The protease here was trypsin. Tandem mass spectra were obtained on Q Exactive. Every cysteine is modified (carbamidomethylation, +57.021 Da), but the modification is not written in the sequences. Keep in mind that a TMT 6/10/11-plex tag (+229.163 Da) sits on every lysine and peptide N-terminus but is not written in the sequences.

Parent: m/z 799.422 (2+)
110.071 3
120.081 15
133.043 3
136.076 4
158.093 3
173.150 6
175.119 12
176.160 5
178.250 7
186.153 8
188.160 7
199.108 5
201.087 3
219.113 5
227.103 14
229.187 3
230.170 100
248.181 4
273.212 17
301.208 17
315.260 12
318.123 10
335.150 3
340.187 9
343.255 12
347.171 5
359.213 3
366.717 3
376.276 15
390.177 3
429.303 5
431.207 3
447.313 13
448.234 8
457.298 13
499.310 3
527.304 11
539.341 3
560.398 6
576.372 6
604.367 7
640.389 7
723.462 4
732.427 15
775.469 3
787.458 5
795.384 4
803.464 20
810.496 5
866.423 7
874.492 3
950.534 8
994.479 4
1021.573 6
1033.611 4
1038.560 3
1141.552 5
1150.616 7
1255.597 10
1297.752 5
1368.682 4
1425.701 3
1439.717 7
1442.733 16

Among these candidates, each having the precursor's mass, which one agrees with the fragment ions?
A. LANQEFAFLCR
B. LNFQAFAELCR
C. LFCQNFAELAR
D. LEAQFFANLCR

Answer: B (LNFQAFAELCR). Compare the matched b and y ions: 6 for A, 16 for B, 3 for C and 6 for D.

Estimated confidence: 0.99
What each peak is: 120.08 (imm F), 133.04 (imm C(cam)), 158.09 (y1-NH3), 175.12 (y1), 230.17 (whole tag), 315.26 (a1), 318.12 (y2-NH3), 335.15 (y2), 343.26 (b1), 347.17 (internal FQA), 390.18 (internal NFQ), 429.30 (a2), 431.21 (y3-NH3), 448.23 (y3), 457.30 (b2), 576.37 (a3), 604.37 (b3), 732.43 (b4), 775.47 (a5), 795.38 (y6), 803.46 (b5), 866.42 (y7), 950.53 (b6), 994.48 (y8), 1021.57 (b7), 1141.55 (y9), 1150.62 (b8), 1255.60 (y10)